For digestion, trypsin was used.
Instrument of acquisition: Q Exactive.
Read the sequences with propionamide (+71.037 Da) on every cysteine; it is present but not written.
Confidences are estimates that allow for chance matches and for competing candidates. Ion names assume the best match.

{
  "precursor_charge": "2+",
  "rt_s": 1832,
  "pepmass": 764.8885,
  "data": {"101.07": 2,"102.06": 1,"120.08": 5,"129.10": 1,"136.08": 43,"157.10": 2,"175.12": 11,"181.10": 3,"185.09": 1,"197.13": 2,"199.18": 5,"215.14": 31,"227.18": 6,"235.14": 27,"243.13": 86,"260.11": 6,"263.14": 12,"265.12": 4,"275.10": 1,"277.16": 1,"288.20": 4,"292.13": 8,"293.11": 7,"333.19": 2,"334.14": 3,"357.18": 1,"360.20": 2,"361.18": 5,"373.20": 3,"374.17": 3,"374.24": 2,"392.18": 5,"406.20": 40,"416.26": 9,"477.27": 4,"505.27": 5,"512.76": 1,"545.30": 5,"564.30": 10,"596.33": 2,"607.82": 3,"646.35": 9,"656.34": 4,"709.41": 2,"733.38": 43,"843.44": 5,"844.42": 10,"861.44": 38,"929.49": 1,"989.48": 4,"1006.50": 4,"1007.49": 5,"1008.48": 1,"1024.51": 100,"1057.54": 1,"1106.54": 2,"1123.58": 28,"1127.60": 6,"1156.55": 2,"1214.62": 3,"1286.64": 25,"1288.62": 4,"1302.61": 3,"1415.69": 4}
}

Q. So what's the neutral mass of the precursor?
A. 1527.762 Da. Working: subtract the proton mass 1.00728 from the m/z, then multiply by 2.

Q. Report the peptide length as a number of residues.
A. Residues: 12.

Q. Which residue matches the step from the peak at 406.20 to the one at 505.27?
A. The spacing comes out at 99.07. That corresponds to valine (V), residue mass 99.07.

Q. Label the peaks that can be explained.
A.
101.07 imm. Q
102.06 imm. E
136.08 imm. Y
175.12 y1+
215.14 a2+
235.14 internal YV-CO
243.13 b2+
263.14 internal YV
265.12 internal EY-CO
275.10 internal EY-H2O
288.20 y2+
292.13 internal YQ
293.11 internal EY
374.17 internal EYV-H2O
392.18 internal EYV
406.20 b3+
416.26 y3+
477.27 a4+
505.27 b4+
512.76 y8++
545.30 y4+
646.35 y5+
733.38 y6+
844.42 y7-NH3+
861.44 y7+
1006.50 y8-H2O+
1007.49 y8-H2O+ 13C
1024.51 y8+
1106.54 y9-NH3+
1123.58 y9+
1286.64 y10+
1415.69 y11+

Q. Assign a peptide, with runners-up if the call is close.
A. IEYVYQSTEQLR - high

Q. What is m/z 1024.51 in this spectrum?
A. What appears at m/z 1024.51 is y8+, namely the last 8 residues (YQSTEQLR), charge 1+.